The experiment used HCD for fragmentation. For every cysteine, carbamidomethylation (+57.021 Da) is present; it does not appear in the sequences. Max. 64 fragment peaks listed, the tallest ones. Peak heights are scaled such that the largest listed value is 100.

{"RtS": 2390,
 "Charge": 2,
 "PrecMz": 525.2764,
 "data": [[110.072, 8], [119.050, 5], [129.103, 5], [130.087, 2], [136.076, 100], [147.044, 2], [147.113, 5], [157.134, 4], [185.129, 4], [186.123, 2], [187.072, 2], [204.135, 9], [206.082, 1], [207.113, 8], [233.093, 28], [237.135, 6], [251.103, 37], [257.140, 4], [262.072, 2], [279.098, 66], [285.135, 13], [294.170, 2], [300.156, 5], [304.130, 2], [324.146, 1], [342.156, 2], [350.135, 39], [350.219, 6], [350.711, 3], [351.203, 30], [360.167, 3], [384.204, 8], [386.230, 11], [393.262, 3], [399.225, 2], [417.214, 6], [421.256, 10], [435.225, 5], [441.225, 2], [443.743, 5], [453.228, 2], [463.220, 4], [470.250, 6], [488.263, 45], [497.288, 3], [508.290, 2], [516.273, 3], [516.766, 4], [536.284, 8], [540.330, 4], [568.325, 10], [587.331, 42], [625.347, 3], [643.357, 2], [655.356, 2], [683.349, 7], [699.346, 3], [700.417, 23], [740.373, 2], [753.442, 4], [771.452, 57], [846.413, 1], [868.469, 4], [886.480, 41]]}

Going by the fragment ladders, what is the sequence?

Precursor m/z 525.2764, charge 2+, neutral mass 1048.538 Da.

y series | from C-terminus | start H2O + H+ (19.018):
y1 147.113: +128.095 = K
y2 204.135: +57.022 = G
y3 351.203: +147.068 = F
y4 488.263: +137.060 = H
y5 587.331: +99.068 = V
y6 700.417: +113.086 = L/I
y7 771.452: +71.035 = A
y8 886.480: +115.028 = D
Between the last y ion and the whole peptide (MH+): 163.07 = Y

b series, read from the N-terminus, starting from a proton (1.007):
b2 279.098: +278.091 = possibly D + Y, or F + M, or M + M(+15.99)
b3 350.135: +71.037 = A
b4 463.220: +113.085 = L/I
b6 699.346: +236.126 = possibly H + V
b7 846.413: +147.067 = F
Step from the final b ion to the whole peptide (MH+ - H2O): 185.12 = possibly G + K

The matching sequence is YDALVHFGK, which has a calculated mass of 1048.534 Da. Caveat: nothing in these steps tells L from I.

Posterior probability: 99%
Peak labels: 110.072 = imm(H), 129.103 = y1-H2O, 130.087 = y1-NH3, 136.076 = imm(Y), 147.113 = y1, 157.134 = internal AL-CO, 185.129 = internal AL, 186.123 = y2-H2O, 187.072 = internal DA, 204.135 = y2, 237.135 = internal VH, 251.103 = a2, 257.140 = internal HF-CO, 279.098 = b2, 285.135 = internal HF, 294.170 = y5++, 300.156 = internal DAL, 342.156 = internal HFG, 350.135 = b3, 350.219 = internal LVH, 350.711 = y6++, 351.203 = y3, 384.204 = internal VHF, 386.230 = y7++, 399.225 = internal DALV, 421.256 = internal ALVH, 435.225 = a4, 441.225 = internal VHFG, 443.743 = y8++, 463.220 = b4, 470.250 = y4-H2O, 488.263 = y4, 497.288 = internal LVHF, 516.273 = precursor-H2O++, 516.766 = precursor-NH3++, 587.331 = y5, 699.346 = b6, 700.417 = y6, 771.452 = y7, 846.413 = b7, 868.469 = y8-H2O, 886.480 = y8